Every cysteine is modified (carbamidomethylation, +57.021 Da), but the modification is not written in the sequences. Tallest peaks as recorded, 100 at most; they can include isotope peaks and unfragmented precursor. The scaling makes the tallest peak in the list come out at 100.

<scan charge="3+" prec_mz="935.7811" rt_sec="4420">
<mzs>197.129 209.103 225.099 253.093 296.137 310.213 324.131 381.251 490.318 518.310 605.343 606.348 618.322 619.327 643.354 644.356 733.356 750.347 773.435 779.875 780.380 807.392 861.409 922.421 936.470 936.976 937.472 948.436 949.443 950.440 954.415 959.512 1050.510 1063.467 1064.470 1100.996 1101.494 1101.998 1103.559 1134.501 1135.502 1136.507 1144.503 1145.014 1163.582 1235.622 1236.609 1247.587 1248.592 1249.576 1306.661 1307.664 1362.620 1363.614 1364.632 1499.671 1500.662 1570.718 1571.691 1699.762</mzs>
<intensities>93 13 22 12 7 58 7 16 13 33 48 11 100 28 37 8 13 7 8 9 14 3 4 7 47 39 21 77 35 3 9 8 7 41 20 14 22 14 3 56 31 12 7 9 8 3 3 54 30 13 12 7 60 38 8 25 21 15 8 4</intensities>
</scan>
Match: [Delta:H(2)C(2)]-IGIAHSPAWFEAHDLADSQDGASIDR, 90%
Precursor error: +2.2 ppm; Explained intensity: 85%; Cleavages seen: 18 of 25; Residues whose order the peaks leave open: I1-G2, P7-A8, G21-R26
Peak assignments: 197.13 is b2, 209.10 is AH internal, 225.10 is HS internal, 253.09 is HD internal, 296.14 is AHS internal, 310.21 is b3, 324.13 is AHD internal, 381.25 is b4, 490.32 is a5, 518.31 is b5, 605.34 is b6, 606.35 is b6 13C, 618.32 is y6, 619.33 is y6 13C, 733.36 is y7, 750.35 is y14^2+, 773.44 is b8, 779.88 is b14^2+, 780.38 is b14^2+ 13C, 861.41 is y8, 948.44 is y9, 949.44 is y9 13C, 950.44 is y9 13C2, 959.51 is b9, 1063.47 is y10, 1064.47 is y10 13C, 1101.00 is y20^2+, 1101.49 is y20^2+ 13C, 1102.00 is y20^2+ 13C2, 1134.50 is y11, 1135.50 is y11 13C, 1136.51 is y11 13C2, 1144.50 is y21^2+, 1145.01 is y21^2+ 13C, 1235.62 is b11, 1247.59 is y12, 1248.59 is y12 13C, 1249.58 is b24-H2O^2+, 1306.66 is b12, 1307.66 is b12 13C, 1362.62 is y13, 1363.61 is y13 13C, 1499.67 is y14, 1500.66 is y14 13C, 1570.72 is y15, 1699.76 is y16

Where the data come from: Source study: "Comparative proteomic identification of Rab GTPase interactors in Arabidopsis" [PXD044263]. Taxon: Arabidopsis thaliana. The sample: strain: Col-0; material: roots; treatment: naphthyl acetic acid; dose: 5 µM; time: 3 days after treatment (17 days growth); medium: 0.3x Murashige and Skoog, 1% sucrose, liquid; extract: anti-GFP co-immunoprecipitation of crosslinked microsomes. Enzyme used for proteolysis: trypsin. Acquisition instrument: Q Exactive.